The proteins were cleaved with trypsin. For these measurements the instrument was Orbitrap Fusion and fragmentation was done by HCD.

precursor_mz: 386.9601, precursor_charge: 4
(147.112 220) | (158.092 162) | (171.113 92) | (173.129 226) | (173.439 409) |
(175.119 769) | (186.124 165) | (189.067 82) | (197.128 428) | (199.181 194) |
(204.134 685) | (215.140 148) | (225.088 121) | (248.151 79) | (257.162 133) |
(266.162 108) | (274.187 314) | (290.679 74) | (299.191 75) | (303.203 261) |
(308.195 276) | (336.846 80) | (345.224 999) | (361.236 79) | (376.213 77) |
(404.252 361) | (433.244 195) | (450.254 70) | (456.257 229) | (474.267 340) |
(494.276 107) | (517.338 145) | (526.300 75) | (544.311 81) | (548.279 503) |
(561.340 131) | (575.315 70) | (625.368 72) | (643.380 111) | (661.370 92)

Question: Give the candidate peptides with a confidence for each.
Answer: HKLDKFSNTEAVR
Match confidence: 0.99

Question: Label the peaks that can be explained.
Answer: 175.119 (y1) | 274.187 (y2) | 345.224 (y3) | 474.267 (y4) | 575.315 (y5) | 266.162 (b2) | 494.276 (b4) | 158.092 (y1-NH3) | 257.162 (y2-NH3) | 456.257 (y4-H2O) | 248.151 (b2-H2O) | 361.236 (b3-H2O) | 376.213 (b6-H2O^2)
Likely also present: GKKETVITVGK, 3+, precursor 387.24. Ions: 147.112 (y1) | 186.124 (b2) | 204.134 (y2) | 303.203 (y3) | 404.252 (y4) | 517.338 (y5) | 544.311 (b5) | 643.380 (b6)